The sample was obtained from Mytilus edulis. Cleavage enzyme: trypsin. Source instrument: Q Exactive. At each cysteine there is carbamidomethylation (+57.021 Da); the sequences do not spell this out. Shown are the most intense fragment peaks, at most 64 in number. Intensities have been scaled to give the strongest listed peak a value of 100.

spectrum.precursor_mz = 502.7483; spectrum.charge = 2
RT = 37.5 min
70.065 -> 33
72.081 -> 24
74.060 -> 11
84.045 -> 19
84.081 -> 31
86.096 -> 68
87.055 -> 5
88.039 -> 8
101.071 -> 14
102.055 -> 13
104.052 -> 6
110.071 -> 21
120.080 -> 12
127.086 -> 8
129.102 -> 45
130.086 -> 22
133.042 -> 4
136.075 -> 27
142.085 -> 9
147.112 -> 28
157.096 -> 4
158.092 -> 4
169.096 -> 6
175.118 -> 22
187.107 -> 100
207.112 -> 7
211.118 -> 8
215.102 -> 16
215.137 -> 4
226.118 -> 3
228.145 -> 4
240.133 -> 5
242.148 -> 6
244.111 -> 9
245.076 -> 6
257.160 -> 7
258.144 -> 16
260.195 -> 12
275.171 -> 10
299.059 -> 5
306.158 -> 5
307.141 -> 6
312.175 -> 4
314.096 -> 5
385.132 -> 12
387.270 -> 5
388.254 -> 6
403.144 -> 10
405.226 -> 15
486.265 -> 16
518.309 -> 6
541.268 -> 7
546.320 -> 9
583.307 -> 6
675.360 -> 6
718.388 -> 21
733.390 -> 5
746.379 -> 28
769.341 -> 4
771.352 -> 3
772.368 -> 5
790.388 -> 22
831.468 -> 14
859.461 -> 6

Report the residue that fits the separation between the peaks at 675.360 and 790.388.
For a gap of 115.028, the match is aspartate (D), with residue mass 115.027.

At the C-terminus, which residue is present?
Residue: lysine (K).

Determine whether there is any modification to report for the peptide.
No reportable modification.

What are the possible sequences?
DVDESAIQK (secure, 99%)

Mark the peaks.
[(72.081, "immonium V"), (84.045, "immonium E-H2O"), (84.081, "immonium K-NH3"), (86.096, "immonium L/I"), (88.039, "a1"), (101.071, "immonium Q"), (102.055, "immonium E"), (129.102, "y1-H2O"), (130.086, "y1-NH3"), (147.112, "y1"), (187.107, "a2"), (215.102, "b2"), (257.160, "y2-H2O"), (258.144, "y2-NH3"), (275.171, "y2"), (388.254, "y3"), (403.144, "int(DESA)"), (546.320, "y5"), (675.360, "y6"), (790.388, "y7")]

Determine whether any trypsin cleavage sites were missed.
Zero.

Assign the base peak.
m/z 187.107 corresponds to a2, i.e. the first 2 residues (DV), charge 1+, minus CO.

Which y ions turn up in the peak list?
y1, y2, y3, y5, y6 and y7.